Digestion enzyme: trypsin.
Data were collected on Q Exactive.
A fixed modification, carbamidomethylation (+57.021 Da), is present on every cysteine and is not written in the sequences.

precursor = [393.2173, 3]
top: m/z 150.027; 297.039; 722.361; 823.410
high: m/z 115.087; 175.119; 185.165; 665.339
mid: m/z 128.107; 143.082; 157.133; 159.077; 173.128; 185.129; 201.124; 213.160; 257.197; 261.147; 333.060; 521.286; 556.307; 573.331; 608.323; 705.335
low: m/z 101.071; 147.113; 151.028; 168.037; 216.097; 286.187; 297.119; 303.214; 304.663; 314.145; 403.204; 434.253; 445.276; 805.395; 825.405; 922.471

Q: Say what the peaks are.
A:
175.119	y1 +R
303.214	y2 +K
434.253	y3 +M
521.286	y4 +S
261.147	y4²⁺
608.323	y5 +S
304.663	y5²⁺
665.339	y6 +G
722.361	y7 +G
823.410	y8 +T
922.471	y9 +V
143.082	b2 +AA
286.187	y2-NH3
705.335	y7-NH3
805.395	y8-H2O
403.204	y8-H2O²⁺
115.087	a2
157.133	internal-AI-CO
159.077	internal-TG
173.128	internal-VT-CO
185.129	internal-AI
185.165	internal-IV-CO
201.124	internal-VT
213.160	internal-IV
216.097	internal-TGG

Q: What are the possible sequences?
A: AAIVTGGSSMKR, 0.99

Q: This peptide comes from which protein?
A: Iron-containing alcohol dehydrogenase (FUT82_07395, A0AAE6IT57, Treponema phagedenis), residues 30 to 41 (shared; other genes: 2).

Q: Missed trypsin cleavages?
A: Count: 1. Location: after K11.

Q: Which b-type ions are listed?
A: b2.